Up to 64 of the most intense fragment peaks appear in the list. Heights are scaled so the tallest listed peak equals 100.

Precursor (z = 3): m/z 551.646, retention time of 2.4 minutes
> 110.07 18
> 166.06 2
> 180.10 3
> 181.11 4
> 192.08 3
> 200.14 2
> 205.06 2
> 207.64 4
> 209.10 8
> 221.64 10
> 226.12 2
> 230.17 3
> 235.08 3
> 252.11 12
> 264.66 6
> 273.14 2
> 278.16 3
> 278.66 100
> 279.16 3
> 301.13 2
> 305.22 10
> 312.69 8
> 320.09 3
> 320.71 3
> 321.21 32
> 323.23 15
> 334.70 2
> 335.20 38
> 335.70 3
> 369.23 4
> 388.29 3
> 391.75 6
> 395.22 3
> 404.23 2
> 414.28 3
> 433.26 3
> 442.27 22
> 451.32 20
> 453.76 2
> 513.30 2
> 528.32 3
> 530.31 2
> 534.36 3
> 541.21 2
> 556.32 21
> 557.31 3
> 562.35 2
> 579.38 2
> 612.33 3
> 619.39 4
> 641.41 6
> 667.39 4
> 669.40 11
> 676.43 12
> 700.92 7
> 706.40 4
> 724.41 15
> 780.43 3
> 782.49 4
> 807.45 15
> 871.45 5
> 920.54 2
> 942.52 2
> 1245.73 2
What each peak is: 278.66 b2++, 335.20 b3++, 442.27 b1, 556.32 b2, 451.32 y1, 110.07 imm(H), 807.45 y5-CH4SO, 724.41 y4, 669.40 b3, 221.64 b1++, 305.22 tag ion, 391.75 b4++, 641.41 a3, 871.45 y5, 782.49 b4, 667.39 y3, 706.40 y4-H2O, 414.28 a1, 528.32 a2, 534.36 y2-H2O, 320.09 M(ox)GD internal, 530.31 prec-CH4SO+++, 205.06 M(ox)G internal, 920.54 y6-CH4SO
Likeliest peptide: (tmtpro)-HNLLM(ox)GDTK(tmtpro)
Est. probability: 99%
Not ruled out: nothing close
Calculated monoisotopic mass: 1651.9213 Da | Protein match: Catechol O-methyltransferase (COMT, P21964) | Residues: 47-55 | Organism: Homo sapiens | Precursor neutral mass: 1651.916 Da | Cleavage: one end was not made by the enzyme | Residues whose order the peaks leave open: D7-T8

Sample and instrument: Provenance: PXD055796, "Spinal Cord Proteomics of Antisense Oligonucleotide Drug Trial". Biological source: Homo sapiens. The sample: run type: fraction series; material: spinal cord tissue; extract: high-pH reversed-phase peptide fraction; fraction: 06. Digestion of the proteins employed trypsin. MS instrument: Orbitrap Astral | fragmentation: HCD.